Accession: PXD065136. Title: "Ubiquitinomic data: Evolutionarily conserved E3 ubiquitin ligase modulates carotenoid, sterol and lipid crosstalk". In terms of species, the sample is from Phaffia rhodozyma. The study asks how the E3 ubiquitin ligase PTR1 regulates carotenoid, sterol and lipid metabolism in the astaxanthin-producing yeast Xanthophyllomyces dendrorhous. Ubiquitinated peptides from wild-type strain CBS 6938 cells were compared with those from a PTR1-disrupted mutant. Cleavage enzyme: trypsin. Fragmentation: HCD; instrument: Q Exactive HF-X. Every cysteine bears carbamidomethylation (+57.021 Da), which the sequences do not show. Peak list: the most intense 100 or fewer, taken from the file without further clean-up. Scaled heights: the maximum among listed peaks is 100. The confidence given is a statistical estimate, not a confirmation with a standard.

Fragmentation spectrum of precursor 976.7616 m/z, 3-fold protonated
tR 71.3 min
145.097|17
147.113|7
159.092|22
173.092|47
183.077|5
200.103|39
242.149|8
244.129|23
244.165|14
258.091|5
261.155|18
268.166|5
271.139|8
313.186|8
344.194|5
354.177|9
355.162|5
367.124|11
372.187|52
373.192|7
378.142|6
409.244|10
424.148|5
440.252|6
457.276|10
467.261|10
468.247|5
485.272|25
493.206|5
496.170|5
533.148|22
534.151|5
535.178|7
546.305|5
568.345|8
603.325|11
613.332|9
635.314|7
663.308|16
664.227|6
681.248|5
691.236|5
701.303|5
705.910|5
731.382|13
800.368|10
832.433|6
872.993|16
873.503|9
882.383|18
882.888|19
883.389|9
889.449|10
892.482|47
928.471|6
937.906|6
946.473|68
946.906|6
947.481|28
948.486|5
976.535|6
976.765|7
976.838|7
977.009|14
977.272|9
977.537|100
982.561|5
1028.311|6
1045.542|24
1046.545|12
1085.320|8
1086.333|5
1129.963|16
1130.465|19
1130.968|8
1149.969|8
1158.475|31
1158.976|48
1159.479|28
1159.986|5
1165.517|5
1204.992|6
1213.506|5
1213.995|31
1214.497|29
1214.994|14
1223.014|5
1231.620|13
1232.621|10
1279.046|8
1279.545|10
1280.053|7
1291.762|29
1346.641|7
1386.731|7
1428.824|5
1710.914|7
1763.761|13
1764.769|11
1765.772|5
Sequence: TAAQIQGPN[-17.0265]GDEPCCDWVGGTGAGHYVK (confidence 70%) / anything else (confidence 30%)
Labelled peaks:
147.113: y1
409.244: y3
546.305: y4
603.325: y5
731.382: y7
832.433: y8
889.449: y9
946.473: y10
1045.542: y11
1231.620: y12
1346.641: y13
1763.761: y16
882.383: y16 2+
946.906: y17 2+
1129.963: y21 2+
1158.475: y22 2+
1279.046: y24 2+
173.092: b2
244.129: b3
372.187: b4
485.272: b5
613.332: b6
1165.517: b12
928.471: y10-H2O
937.906: y17-H2O 2+
1149.969: y22-NH3 2+
1213.506: y23-H2O 2+
1213.995: y23-NH3 2+
354.177: b4-H2O
355.162: b4-NH3
467.261: b5-H2O
468.247: b5-NH3
145.097: a2
344.194: a4
457.276: a5
976.765: parent 3+
200.103: internal-AQ
242.149: internal-QI
258.091: internal-PC
271.139: internal-AAQ
313.186: internal-AQI
367.124: internal-PN[-17.0265]GD
496.170: internal-PN[-17.0265]GDE
533.148: internal-PCCD
159.092: Imm-W
373.192: b4 isotope
534.151: internal-PCCD isotope
882.888: y16 2+ isotope
883.389: y16 2+ 2nd isotope
947.481: y10 isotope
948.486: y10 2nd isotope
1046.545: y11 isotope
1130.465: y21 2+ isotope
1130.968: y21 2+ 2nd isotope
1158.976: y22 2+ isotope
1159.479: y22 2+ 2nd isotope
1159.986: y22 2+ 3rd isotope
1214.497: y23-NH3 2+ isotope
1214.994: y23-NH3 2+ 2nd isotope
1232.621: y12 isotope
1279.545: y24 2+ isotope
1280.053: y24 2+ 2nd isotope
1764.769: y16 isotope
1765.772: y16 2nd isotope